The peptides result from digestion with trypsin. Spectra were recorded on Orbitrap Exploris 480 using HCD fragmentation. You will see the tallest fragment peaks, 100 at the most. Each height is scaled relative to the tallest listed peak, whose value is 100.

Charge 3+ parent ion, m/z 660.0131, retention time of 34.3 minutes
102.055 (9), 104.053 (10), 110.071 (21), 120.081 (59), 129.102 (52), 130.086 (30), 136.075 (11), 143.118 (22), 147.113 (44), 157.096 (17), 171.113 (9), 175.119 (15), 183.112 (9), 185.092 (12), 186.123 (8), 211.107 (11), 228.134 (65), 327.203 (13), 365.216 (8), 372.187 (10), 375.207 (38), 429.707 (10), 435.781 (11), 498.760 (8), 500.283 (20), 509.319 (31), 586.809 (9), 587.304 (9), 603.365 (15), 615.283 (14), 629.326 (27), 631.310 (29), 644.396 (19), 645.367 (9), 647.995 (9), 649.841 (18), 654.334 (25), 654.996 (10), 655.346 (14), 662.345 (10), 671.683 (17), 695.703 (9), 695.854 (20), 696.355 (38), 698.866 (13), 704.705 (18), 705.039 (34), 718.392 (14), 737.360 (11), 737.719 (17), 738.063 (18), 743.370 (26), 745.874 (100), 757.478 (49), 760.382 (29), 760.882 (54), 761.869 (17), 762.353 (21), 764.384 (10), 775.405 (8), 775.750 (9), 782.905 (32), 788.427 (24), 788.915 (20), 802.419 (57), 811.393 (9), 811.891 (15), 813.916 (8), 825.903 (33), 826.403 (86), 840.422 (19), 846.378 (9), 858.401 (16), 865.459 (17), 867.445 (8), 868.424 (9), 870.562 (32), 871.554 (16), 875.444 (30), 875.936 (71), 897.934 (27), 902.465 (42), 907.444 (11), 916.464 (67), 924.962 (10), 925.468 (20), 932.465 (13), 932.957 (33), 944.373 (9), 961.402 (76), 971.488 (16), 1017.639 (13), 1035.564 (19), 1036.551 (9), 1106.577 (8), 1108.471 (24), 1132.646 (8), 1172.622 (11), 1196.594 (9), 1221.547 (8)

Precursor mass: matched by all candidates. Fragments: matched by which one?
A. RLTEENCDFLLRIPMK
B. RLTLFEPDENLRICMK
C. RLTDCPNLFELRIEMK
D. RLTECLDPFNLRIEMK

A
b and y ions that find a matching peak: 21 for A, 3 for B, 3 for C and 4 for D.

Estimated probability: 99%
Assigned peaks: y1 = 147.11, y3 = 375.21, y5 = 644.40, y6 = 757.48, y7 = 870.56, y7^2+ = 435.78, y8 = 1017.64, y8^2+ = 509.32, y9 = 1132.65, b3^2+ = 186.12, b4 = 500.28, b5 = 629.33, b6 = 743.37, b6^2+ = 372.19, b7 = 846.38, b8 = 961.40, b9 = 1108.47, b10 = 1221.55, b12^2+ = 745.87, b13^2+ = 802.42, b15^2+ = 916.46, y1-H2O = 129.10, y1-NH3 = 130.09, y15-H2O^2+ = 902.47, b8-NH3 = 944.37, b12-NH3^2+ = 737.36, prec-NH3^3+ = 654.33, Imm-E = 102.06, Imm-M = 104.05, Imm-F = 120.08